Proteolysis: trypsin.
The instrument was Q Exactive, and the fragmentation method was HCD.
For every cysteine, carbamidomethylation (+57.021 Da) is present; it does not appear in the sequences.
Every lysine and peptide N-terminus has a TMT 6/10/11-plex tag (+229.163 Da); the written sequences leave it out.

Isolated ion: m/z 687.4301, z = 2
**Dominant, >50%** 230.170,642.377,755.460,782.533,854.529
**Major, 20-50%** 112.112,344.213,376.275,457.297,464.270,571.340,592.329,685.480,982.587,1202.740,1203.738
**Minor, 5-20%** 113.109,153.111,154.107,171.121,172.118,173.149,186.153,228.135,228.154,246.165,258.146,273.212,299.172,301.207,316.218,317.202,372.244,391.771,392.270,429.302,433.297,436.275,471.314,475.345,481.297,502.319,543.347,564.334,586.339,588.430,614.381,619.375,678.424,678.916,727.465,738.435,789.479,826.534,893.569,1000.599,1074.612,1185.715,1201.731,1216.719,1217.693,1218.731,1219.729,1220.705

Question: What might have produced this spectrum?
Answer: SFQPPLVK
Confidence: confident
Could also be: none

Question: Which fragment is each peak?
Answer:
  230.170 intact tag
  782.533 y5
  592.329 b3
  376.275 y1
  464.270 b2
  685.480 y4
  678.916 precursor-NH3++
  317.202 b1
  564.334 a3
  475.345 y2
  391.771 y5++
  436.275 a2
  678.424 precursor-H2O++
  588.430 y3
  893.569 y6-NH3

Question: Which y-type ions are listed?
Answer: y1, y2, y3, y4 and y5.

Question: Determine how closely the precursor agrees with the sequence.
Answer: The expected m/z is 687.4315, making the error -2.0 ppm.

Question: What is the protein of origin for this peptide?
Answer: Protein 4.1 (Epb41, A6ISR5), residues 890 to 897.